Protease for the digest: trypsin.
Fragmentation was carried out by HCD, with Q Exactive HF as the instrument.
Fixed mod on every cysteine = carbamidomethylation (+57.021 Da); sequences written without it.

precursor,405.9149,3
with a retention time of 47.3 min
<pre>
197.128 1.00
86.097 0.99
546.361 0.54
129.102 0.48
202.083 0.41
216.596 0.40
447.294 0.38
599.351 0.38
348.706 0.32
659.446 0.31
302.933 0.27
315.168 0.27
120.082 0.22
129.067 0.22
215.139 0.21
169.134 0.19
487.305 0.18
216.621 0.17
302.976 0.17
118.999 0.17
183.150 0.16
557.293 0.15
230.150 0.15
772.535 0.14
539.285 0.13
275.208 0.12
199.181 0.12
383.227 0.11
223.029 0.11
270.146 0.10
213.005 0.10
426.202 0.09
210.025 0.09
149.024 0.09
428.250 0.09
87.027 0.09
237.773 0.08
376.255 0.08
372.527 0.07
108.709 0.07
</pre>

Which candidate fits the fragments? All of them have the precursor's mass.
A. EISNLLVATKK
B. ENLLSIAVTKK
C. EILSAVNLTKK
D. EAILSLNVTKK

A = EISNLLVATKK. A count of matched b and y ions gives 8 for A, 5 for B, 3 for C and 2 for D.

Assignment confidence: 99%
Assignments: 86.097 = imm L/I, 546.361 = y5, 129.102 = y1-H2O, 447.294 = y4, 659.446 = y6, 315.168 = internal ISN, 215.139 = a2, 487.305 = y9²⁺, 557.293 = b5, 772.535 = y7, 539.285 = b5-H2O, 275.208 = y2, 426.202 = b4-H2O, 428.250 = internal ISNL, 376.255 = y3